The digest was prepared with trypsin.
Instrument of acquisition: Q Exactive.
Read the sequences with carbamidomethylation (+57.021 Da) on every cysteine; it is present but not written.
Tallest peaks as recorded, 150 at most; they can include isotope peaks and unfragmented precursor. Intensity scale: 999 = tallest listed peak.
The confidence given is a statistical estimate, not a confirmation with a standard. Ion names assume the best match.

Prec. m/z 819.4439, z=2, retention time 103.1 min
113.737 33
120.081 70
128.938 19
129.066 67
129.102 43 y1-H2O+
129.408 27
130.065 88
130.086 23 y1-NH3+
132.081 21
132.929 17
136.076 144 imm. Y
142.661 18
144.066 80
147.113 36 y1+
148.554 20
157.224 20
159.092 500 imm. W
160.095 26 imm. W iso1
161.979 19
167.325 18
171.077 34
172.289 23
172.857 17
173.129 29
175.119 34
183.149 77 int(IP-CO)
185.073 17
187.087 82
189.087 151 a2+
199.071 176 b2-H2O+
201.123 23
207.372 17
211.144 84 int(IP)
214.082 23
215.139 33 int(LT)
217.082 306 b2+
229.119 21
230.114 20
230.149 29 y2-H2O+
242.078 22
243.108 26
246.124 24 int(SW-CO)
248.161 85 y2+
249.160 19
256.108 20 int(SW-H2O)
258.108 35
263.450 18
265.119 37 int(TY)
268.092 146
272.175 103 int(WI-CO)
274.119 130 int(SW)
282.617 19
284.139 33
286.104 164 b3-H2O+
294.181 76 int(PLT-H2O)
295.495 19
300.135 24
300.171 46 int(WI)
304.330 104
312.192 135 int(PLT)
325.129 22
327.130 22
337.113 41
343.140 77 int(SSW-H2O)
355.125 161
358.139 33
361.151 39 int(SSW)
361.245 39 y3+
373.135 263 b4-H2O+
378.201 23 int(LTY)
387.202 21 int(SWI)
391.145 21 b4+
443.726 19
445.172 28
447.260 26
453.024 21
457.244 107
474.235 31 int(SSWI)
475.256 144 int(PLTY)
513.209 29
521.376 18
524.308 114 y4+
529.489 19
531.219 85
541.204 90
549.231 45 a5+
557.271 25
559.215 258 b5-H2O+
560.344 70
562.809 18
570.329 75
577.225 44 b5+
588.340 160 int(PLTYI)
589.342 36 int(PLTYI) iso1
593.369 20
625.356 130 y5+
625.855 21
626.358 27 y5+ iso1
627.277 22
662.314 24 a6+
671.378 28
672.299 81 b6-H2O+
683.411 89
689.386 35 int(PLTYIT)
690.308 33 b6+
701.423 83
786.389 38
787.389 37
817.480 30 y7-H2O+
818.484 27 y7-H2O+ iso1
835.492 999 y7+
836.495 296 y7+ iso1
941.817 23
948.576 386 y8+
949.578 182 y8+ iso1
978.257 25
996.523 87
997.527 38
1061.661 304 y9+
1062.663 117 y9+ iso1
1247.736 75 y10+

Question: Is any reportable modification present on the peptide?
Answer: The answer is no.

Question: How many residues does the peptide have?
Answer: Residues: 14.

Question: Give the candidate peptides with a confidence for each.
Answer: DTSSWIIPLTYITK - almost certain, 99%

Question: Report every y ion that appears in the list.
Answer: y1, y2, y3, y4, y5, y7, y8, y9 and y10.